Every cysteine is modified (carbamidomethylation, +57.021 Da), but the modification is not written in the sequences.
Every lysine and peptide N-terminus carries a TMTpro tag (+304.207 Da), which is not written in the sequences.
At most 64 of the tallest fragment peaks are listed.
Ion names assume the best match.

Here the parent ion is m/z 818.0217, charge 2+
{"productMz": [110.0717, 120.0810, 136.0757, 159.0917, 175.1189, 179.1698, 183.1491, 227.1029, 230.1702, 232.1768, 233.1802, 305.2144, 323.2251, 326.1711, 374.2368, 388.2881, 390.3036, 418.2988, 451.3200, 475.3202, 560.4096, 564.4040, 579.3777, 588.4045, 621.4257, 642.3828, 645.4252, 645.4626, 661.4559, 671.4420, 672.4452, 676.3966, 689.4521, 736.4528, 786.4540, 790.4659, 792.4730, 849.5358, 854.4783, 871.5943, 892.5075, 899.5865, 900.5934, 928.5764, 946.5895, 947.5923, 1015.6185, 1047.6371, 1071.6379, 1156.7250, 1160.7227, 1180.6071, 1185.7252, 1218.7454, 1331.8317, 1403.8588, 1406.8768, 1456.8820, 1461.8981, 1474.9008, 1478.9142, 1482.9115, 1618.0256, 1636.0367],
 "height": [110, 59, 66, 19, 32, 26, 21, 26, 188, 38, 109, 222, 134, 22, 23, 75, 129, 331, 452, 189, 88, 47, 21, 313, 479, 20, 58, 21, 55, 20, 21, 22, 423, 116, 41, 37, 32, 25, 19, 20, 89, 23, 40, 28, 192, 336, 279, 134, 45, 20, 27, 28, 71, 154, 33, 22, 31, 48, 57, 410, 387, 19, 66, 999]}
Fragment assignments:
ion	m/z
y3+	621.4257
y1+	451.3200
b4+	689.4521
b1+	418.2988
b3+	588.4045
intact tag	305.2144
y6+	946.5895
b2+	475.3202
y7+	1047.6371
a1+	390.3036
y4+	736.4528
a3+	560.4096
a4+	661.4559
y2+	564.4040
b8+	1071.6379
y6-H2O+	928.5764
y8+	1160.7227
y5+	849.5358
b6+	899.5865
int. PLD	326.1711
b4-H2O+	671.4420
a6+	871.5943
Putative peptide: LGLTPLDGLK [0.99]
Cleavages seen: 9 of 9 | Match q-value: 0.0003 | Source protein: Tumor protein D54 isoform X5 (TPD52L2, A0A9F2WEZ6) | Protein positions: 87-96 | Taxon: Python bivittatus | Stretches of unproven order: none

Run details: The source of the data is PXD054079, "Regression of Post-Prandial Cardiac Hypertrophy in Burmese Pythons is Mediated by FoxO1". Source species: Python bivittatus. Sample details: material: heart ventricle tissue; mixed: pooled feeding timepoints (TMT multiplex). Peptides were produced with trypsin as the protease. Spectra from Q Exactive HF-X. These are deconvoluted peaks, so an ion of higher charge, the precursor included, can appear at its 1+ m/z.